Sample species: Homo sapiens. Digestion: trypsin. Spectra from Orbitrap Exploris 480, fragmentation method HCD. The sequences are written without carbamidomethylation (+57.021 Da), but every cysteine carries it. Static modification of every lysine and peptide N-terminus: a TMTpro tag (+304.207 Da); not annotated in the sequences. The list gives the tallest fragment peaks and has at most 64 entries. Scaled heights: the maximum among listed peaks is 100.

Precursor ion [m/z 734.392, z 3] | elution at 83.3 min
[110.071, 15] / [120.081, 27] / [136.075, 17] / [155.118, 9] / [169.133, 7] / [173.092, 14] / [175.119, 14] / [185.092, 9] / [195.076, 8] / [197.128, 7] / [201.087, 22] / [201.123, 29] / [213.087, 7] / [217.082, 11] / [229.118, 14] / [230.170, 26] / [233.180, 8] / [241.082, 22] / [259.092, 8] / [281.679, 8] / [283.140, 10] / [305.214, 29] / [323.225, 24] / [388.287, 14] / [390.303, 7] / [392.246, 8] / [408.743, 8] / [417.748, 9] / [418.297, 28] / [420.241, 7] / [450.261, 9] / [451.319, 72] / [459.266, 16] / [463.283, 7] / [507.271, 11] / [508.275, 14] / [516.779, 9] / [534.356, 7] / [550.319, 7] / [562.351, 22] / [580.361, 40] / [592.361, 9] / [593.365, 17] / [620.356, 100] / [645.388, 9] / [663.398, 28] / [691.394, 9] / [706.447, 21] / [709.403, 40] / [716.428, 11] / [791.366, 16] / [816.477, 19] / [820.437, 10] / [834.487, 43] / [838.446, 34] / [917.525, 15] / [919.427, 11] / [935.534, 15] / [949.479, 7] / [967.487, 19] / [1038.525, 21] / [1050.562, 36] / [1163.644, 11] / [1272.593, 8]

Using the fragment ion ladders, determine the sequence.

For precursor m/z 734.392 and charge 3+: neutral mass 2200.154 Da.

y series, read from the C-terminus, starting from water plus a proton (19.018):
y1 451.319: +432.301 = K(+304.21)
y2 580.361: +129.042 = E
y3 709.403: +129.042 = E
y4 838.446: +129.043 = E
y5 967.487: +129.041 = E
y6 1038.525: +71.038 = A
From the end of the y ladder to the whole peptide (MH+): 1162.64 = an unassigned stretch

The b series is read from the N-terminus and starts from a proton (1.007):
b1 418.297: +417.290 = L/I with the terminal +304.21
b3 620.356: +202.059 = a gap, perhaps A + M, or D + S
b5 834.487: +214.131 = a gap, perhaps L/I + T
b6 935.534: +101.047 = T
b7 1050.562: +115.028 = a mass that would fit D
b8 1163.644: +113.082 = L/I

Combined: L<202.059><214.131>T<115.028>LAEEEEK. These steps give only the mass of each gap. L stands for leucine or isoleucine, which have the same mass.

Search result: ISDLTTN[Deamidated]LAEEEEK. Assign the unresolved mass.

- SD: calculated 202.059, observed 202.059
- LT: calculated 214.132, observed 214.131
- N[Deamidated]: calculated 115.027, observed 115.028
Whole peptide: calculated 2200.161 Da, measured 2200.154.

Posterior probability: 99%
Annotation:
| m/z | ion |
|---|---|
| 620.36 | b3 |
| 451.32 | y1 |
| 834.49 | b5 |
| 709.40 | y3 |
| 580.36 | y2 |
| 1050.56 | b7 |
| 838.45 | y4 |
| 201.12 | internal DL-CO |
| 305.21 | cleaved tag |
| 418.30 | b1 |
| 201.09 | internal AE |
| 562.35 | y2-H2O |
| 241.08 | internal EE-H2O |
| 1038.53 | y6 |
| 816.48 | b5-H2O |
| 967.49 | y5 |
| 917.53 | b6-H2O |
| 935.53 | b6 |
| 229.12 | internal DL |
| 173.09 | internal AE-CO |
| 217.08 | internal TN[Deamidated] |
| 1163.64 | b8 |
| 820.44 | y4-H2O |
| 691.39 | y3-H2O |
| 592.36 | a3 |
| 259.09 | internal EE |
| 281.68 | y2-H2O^2+ |
| 390.30 | a1 |
| 949.48 | y5-H2O |